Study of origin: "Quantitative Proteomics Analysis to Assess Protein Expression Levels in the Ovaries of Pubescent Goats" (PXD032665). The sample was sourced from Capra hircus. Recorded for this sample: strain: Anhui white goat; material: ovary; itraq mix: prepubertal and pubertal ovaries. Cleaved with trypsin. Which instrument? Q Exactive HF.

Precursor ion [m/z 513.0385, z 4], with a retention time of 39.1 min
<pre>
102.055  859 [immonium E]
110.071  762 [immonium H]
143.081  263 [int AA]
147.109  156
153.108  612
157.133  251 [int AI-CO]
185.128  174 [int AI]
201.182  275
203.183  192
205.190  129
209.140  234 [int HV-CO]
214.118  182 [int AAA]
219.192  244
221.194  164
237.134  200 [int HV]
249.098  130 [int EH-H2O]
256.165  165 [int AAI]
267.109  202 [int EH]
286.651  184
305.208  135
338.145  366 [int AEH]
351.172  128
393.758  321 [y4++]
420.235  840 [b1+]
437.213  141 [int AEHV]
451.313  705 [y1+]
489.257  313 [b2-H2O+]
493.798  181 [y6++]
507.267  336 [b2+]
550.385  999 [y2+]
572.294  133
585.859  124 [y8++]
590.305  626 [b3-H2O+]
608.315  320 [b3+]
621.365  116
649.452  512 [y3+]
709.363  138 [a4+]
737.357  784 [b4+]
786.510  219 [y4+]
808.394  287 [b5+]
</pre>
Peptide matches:
#1 [iTRAQ8plex]-DSTEAAAIAEHVVK[iTRAQ8plex]: very strong, 99%
Molecular formula: C75[13C]14H149N23[15N]2O29; Theoretical neutral mass: 2048.1363 Da; Precursor error: -5.6 ppm